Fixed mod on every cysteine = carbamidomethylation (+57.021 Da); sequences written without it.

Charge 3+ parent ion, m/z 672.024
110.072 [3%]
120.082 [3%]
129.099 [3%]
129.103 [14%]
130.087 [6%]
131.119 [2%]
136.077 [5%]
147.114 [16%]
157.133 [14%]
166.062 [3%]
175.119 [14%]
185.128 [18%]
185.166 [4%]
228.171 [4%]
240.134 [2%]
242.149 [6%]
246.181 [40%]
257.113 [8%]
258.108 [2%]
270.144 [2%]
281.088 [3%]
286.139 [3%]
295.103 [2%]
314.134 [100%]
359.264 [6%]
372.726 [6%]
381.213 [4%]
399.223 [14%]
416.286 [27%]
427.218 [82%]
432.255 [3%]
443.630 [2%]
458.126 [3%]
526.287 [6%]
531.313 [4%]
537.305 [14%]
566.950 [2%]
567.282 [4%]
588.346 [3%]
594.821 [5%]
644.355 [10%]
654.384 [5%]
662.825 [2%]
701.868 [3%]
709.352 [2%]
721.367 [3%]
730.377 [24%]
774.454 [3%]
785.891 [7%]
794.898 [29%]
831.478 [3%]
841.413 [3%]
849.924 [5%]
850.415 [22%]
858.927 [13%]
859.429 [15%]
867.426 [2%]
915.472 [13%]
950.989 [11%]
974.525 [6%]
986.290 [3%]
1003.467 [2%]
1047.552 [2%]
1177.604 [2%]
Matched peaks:
175.119  y1
588.346  y6
372.726  y7^2+
537.305  y10^2+
594.821  y11^2+
644.355  y12^2+
701.868  y13^2+
730.377  y14^2+
794.898  y15^2+
858.927  y16^2+
915.472  y17^2+
950.989  y18^2+
185.128  b2
721.367  y14-18^2+
785.891  y15-18^2+
849.924  y16-18^2+
850.415  y16-17^2+
709.352  b7-18
157.133  a2
242.149  int GAI
859.429  y16^2+ 13C
Sequence: IALQEGDVDTLDRTAGAIR [99%]
Mods: none
Chemical formula: C84H144N26O31
Monoisotopic mass: 2013.0491 Da
Bond coverage: 12 of 18
Protein match: Catenin alpha-2 (CTNNA2, P26232)
Organism: Homo sapiens
Observed mass: 2013.050 Da
Residues whose order the peaks leave open: T10-D12, T14-I18

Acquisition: organism=Homo sapiens. Fragmented by HCD.